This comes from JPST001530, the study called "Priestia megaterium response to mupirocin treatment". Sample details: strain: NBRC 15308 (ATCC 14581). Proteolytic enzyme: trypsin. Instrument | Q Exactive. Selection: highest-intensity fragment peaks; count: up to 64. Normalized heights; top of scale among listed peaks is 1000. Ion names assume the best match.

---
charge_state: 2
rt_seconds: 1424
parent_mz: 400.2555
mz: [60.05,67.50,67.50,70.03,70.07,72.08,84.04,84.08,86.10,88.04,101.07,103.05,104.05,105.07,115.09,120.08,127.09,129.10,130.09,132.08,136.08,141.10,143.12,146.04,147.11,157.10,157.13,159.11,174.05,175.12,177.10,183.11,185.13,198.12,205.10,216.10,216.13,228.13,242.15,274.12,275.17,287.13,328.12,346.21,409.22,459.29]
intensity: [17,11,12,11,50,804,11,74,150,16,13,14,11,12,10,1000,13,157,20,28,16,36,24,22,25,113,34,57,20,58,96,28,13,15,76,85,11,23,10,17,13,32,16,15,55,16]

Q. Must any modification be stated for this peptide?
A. Nope.

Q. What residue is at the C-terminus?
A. Lysine (K)

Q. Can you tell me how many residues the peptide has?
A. The peptide is 9 residues long.

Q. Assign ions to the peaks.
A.
147.11 → y1
275.17 → y3
346.21 → y4
459.29 → y5
157.10 → b2
228.13 → b3
130.09 → y1-NH3
129.10 → a2
242.15 → internal GAI
72.08 → imm V
84.08 → imm K-NH3
86.10 → imm L/I

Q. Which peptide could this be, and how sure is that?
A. VGAILAGAK - 0.99

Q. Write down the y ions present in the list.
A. y1, y3, y4 and y5.

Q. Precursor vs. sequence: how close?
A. The computed m/z is 400.2554; the error is therefore +0.1 ppm.